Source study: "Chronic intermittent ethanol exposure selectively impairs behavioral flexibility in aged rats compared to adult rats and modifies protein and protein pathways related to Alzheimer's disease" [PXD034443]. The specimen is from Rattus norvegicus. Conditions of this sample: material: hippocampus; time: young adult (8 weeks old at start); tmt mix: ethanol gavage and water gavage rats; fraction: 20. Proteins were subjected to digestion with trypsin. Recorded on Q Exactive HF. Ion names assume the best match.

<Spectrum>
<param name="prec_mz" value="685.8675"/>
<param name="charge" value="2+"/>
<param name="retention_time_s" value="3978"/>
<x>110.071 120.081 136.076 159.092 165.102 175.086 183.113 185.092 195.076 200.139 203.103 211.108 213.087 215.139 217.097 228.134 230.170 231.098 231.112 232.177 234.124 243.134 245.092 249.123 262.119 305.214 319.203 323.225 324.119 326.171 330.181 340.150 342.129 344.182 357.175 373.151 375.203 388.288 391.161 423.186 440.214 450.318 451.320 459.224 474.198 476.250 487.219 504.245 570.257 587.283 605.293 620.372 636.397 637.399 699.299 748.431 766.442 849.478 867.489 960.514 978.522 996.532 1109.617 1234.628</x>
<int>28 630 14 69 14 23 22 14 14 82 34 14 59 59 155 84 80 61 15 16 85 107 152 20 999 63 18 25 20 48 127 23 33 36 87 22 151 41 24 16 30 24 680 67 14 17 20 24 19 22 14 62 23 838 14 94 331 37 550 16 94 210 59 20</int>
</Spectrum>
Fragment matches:
120.081	imm(F)
159.092	imm(W)
200.139	int. NL-CO
203.103	int. ET-CO
213.087	int. ET-H2O
215.139	int. LE-CO
228.134	int. NL
231.098	int. ET
234.124	a_2
243.134	int. LE
245.092	b_2-NH3
262.119	b_2
305.214	tag ion
326.171	int. LET-H2O
344.182	int. LET
357.175	int. NLE
375.203	b_3
451.320	y_1
476.250	a_4
487.219	b_4-NH3
504.245	b_4
587.283	b_5-H2O
605.293	b_5
620.372	y_2-NH3
637.399	y_2
748.431	y_3-H2O
766.442	y_3
849.478	y_4-H2O
867.489	y_4
978.522	y_5-H2O
996.532	y_5
1109.617	y_6
Top candidate: FNLETEWK[TMTpro]
Estimated confidence: very strong, 99%
Mods: a TMTpro tag on K8 | Elemental formula: C58[13C]7H96N12[15N]2O18 | Monoisotopic mass: 1369.7203 Da | Error: +0.1 ppm | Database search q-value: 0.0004 | Protein match: Dynamin-like GTPase OPA1, mitochondrial (Opa1, Q2TA68) | Location: 572-579 | Organism: Rattus norvegicus | Residues whose order the peaks leave open: F1-N2